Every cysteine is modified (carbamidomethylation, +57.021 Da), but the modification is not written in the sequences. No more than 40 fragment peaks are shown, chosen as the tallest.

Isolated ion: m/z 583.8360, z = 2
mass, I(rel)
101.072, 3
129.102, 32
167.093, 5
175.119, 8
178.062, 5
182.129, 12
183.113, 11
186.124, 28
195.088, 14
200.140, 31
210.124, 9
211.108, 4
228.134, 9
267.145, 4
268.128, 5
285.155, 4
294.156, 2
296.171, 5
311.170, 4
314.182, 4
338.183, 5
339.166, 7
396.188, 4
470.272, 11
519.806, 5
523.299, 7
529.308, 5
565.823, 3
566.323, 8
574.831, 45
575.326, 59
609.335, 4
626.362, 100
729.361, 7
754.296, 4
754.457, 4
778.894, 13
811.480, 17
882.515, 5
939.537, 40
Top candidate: QVGAGKPGPVTR
Certainty: high
Formula: C50H87N17O15; Precursor error: +0.6 ppm; Cleavages seen: 8 of 11; Observed mass: 1165.657 Da; Residues the ladder does not order: G8-T11
What each peak is:
626.362 y6
575.326 p-17^2+
574.831 p-18^2+
939.537 y10
200.140 a2
186.124 internal GK
811.480 y8
470.272 y10^2+
228.134 b2
210.124 b2-18
175.119 y1
339.166 b4-17
523.299 b6-18
519.806 y11^2+
882.515 y9
268.128 b3-17
338.183 b4-18
529.308 y5
211.108 b2-17
311.170 b7-17^2+
314.182 internal GAGK
754.457 y7
396.188 b5-17
285.155 b3
609.335 y6-17
267.145 b3-18
101.072 a1

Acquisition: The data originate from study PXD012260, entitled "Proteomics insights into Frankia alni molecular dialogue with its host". Material from Frankia alni ACN14a was analysed. The peptides result from digestion with trypsin. Acquisition was done on Q Exactive.